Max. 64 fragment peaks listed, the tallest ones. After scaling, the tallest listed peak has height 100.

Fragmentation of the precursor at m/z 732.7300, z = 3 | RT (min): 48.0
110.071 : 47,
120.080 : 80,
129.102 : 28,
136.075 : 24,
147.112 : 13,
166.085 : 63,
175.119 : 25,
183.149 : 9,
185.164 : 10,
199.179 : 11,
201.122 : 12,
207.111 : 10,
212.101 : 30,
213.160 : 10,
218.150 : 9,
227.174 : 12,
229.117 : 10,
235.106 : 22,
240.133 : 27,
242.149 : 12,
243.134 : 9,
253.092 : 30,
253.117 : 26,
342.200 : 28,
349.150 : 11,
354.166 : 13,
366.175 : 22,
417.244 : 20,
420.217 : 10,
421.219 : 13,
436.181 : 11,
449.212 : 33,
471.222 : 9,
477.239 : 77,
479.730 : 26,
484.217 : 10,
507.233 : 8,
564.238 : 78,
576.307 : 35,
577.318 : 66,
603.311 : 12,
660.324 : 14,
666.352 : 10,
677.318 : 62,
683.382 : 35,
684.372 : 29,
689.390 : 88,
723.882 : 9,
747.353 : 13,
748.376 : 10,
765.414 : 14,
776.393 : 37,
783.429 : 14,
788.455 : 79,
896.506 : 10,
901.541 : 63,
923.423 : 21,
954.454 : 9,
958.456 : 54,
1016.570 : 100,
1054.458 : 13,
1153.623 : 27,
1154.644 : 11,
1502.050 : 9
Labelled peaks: 175.12 = y1 +R, 420.22 = y4 +GST, 477.24 = y5 +G, 576.31 = y6 +V, 689.39 = y7 +L, 788.46 = y8 +V, 901.54 = y9 +I, 1016.57 = y10 +D, 1153.62 = y11 +H, 577.32 = y11(2+), 366.18 = b6(2+), 110.07 = imm(H)
Peptide call: [Acetyl]-DAKMDKAKIHDIVLVGGSTR
Estimated confidence: 0.99
PTMs: acetylation on the N-terminus | Elemental formula: C94H162N28O30S | Theoretical neutral mass: 2195.1732 Da | Intensity explained: 37% | Cleavages seen: 10 of 19 | From protein: Heat shock 70 kDa protein 1-like (HSPA1L, P34931) | Location: 325-344 | Taxon: Homo sapiens

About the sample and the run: The sample analysed here came from Homo sapiens. The protease used was trypsin. Fragmentation method: HCD.